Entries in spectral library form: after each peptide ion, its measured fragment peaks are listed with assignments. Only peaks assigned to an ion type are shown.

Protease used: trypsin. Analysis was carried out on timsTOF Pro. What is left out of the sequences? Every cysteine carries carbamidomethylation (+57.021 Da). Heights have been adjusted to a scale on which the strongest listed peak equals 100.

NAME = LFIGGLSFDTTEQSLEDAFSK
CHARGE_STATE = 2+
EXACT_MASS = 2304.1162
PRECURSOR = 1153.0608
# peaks
233.169; 2% = a2+ / 381.216; 3% = y3+ / 460.292; 4% = a5+ / 488.286; 13% = b5+ / 567.273; 5% = y5+ / 601.369; 10% = b6+
688.396; 2% = b7+ / 696.324; 4% = y6+ / 809.357; 3% = y14++ / 809.392; 7% = y7+ / 817.471; 2% = b8-H2O+ / 835.471; 4% = b8+
950.501; 3% = b9+ / 966.446; 6% = y18++ / 1014.477; 2% = y19-NH3++ / 1022.988; 3% = y19++ / 1023.489; 7% = y19++ M+1 / 2305.108; 100% = precursor+
Estimated confidence: 99%

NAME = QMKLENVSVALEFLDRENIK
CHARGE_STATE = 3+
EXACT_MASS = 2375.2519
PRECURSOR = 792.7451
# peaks
330.192; 18% = y5++ / 374.244; 17% = y3+ / 517.791; 12% = y8++ / 659.384; 16% = y5+ / 674.362; 55% = y11++ / 816.949; 29% = y14++
887.479; 18% = y7+ / 1107.047; 10% = b19-NH3++ / 1163.610; 10% = y9+ / 1259.659; 15% = y10-NH3+ / 1533.827; 99% = y13+ / 1746.940; 47% = y15+
1858.955; 38% = y16-NH3+ / 1875.980; 100% = y16+ / 1972.036; 22% = y17-NH3+ / 1989.052; 73% = y17+
Estimated confidence: 90%